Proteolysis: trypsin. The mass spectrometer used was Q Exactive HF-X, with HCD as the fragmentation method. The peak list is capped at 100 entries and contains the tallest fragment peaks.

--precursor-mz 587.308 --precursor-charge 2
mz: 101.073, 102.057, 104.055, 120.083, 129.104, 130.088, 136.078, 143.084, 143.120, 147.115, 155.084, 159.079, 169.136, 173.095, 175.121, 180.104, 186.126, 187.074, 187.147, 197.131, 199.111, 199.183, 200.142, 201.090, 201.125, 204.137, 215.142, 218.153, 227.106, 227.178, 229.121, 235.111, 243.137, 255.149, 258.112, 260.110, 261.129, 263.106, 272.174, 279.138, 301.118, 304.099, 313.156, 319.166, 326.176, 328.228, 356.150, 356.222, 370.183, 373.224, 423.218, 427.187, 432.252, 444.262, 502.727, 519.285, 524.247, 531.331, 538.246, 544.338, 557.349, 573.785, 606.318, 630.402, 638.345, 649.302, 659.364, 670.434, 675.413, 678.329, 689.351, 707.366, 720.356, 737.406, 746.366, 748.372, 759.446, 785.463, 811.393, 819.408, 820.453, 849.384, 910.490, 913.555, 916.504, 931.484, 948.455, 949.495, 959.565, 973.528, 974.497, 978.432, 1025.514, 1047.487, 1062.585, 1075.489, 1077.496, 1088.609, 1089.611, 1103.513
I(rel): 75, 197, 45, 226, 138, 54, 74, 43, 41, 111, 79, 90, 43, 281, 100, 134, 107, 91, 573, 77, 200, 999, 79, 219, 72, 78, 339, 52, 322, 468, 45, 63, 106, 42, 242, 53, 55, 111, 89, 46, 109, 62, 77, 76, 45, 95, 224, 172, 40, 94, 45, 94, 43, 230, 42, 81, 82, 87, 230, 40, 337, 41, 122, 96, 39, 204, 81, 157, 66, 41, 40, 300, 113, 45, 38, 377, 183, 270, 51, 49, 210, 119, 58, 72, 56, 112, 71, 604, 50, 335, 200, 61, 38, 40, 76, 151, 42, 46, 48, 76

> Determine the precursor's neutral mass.
By the relation M = (m/z − 1.00728) × 2, M is 1172.601 Da.

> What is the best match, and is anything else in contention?
AEGMDILATPR [0.99]

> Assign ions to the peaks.
102.057 immonium E, 104.055 immonium M, 173.095 a2, 175.121 y1, 201.090 b2, 255.149 y2-NH3, 258.112 b3, 272.174 y2, 373.224 y3, 444.262 y4, 557.349 y5, 670.434 y6, 785.463 y7, 916.504 y8, 973.528 y9

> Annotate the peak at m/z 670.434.
That's y6 at m/z 670.434, in other words the last 6 residues (ILATPR), charge 1+.

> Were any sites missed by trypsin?
No missed cleavages.

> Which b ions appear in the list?
b2 and b3.